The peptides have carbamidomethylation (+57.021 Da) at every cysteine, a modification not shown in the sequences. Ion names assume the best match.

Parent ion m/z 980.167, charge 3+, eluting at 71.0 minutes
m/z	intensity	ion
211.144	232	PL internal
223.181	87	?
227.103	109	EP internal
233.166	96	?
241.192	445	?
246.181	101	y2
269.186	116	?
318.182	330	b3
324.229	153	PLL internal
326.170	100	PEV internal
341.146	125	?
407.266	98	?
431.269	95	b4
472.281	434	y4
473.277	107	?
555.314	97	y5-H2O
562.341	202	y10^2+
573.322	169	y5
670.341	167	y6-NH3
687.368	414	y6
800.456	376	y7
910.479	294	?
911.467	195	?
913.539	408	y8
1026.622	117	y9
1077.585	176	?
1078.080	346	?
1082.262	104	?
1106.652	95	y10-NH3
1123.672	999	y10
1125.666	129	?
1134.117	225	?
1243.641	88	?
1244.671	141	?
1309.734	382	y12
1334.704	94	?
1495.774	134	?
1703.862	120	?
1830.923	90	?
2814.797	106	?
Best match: GIFLTAYSAFGNNSWGEPLLINTPEVK
Conf.: high, 90%
Runners-up: nothing close
PTMs: none
Formula: C137H204N32O40
Calculated monoisotopic mass: 2937.4913 Da
Explained intensity: 60%
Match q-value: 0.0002
Source protein: NADP-dependent oxidoreductase domain-containing protein (FUG_LOCUS416613, A0A4U9FBU3)
Position in protein: 207-233

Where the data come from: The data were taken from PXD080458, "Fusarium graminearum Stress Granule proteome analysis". Sample species: Fusarium graminearum. Sample conditions: extract: stress granule-enriched fraction. Peptides were generated by digestion with trypsin. For these measurements the instrument was Q Exactive.